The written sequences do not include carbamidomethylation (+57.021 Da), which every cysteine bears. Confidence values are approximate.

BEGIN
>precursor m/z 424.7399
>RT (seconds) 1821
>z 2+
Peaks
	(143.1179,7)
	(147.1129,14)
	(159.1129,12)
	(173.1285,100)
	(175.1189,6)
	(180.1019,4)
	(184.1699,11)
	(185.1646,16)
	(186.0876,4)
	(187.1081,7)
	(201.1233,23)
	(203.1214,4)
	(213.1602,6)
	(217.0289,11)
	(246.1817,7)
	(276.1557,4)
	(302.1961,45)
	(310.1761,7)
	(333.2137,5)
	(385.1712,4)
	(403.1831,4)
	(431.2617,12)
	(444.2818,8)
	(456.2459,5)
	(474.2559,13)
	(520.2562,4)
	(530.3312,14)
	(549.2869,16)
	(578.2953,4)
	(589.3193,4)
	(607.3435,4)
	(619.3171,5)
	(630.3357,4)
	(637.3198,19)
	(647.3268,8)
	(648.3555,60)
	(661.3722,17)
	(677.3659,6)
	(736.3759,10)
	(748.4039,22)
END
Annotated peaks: y1 (147.1129); internal SV-28 (159.1129); a2 (173.1285); internal IV-28 (185.1646); internal SV (187.1081); b2 (201.1233); internal IV (213.1602); y2 (246.1817); y3 (333.2137); internal VTDS (403.1831); y5 (549.2869); y6 (648.3555)
Candidates:
- SIVTDSVK (99%)
Modified residues: none | Molecular formula: C36H65N9O14 | Calculated mass: 847.4651 Da | Error: +0.2 ppm | Explained intensity: 50% | Bonds covered: 5 of 7 | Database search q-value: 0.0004 | Observed mass: 847.465 Da

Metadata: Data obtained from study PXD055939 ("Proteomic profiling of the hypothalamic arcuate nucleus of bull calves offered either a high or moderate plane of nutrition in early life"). Sample: Bos taurus. The sample: material: hypothalamic arcuate nucleus. Enzyme: trypsin. Which instrument and fragmentation? Q Exactive HF and HCD.